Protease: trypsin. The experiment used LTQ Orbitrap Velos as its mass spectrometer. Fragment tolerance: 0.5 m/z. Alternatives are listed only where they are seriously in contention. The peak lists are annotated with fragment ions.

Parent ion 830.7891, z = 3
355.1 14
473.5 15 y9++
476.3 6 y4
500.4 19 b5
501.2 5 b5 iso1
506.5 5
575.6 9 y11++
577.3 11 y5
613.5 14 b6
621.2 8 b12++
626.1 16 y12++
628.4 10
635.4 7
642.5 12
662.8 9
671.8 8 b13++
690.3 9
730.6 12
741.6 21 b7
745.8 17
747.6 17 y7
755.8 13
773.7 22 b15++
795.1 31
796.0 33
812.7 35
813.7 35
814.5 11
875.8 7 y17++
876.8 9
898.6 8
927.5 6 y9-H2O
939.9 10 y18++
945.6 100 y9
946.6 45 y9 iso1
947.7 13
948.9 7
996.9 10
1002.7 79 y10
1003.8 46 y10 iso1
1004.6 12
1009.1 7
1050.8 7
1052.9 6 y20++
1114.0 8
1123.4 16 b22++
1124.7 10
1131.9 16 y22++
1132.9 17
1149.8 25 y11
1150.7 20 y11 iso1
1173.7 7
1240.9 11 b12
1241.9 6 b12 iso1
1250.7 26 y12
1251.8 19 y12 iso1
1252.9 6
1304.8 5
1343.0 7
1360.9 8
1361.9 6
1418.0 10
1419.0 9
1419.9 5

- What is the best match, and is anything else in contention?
  - VETGILKPGM(+15.99)VVTFGPTGLTTEVK (prob. 0.98)

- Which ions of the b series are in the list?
  b5, b6, b7, b12, b13, b15 and b22.

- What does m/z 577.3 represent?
  m/z 577.3: y5, the last 5 residues (TTEVK), charge 1+.

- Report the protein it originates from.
  Elongation factor 1-alpha (D5086_0000054330, A0A4U5QQC1), residues 255 to 278.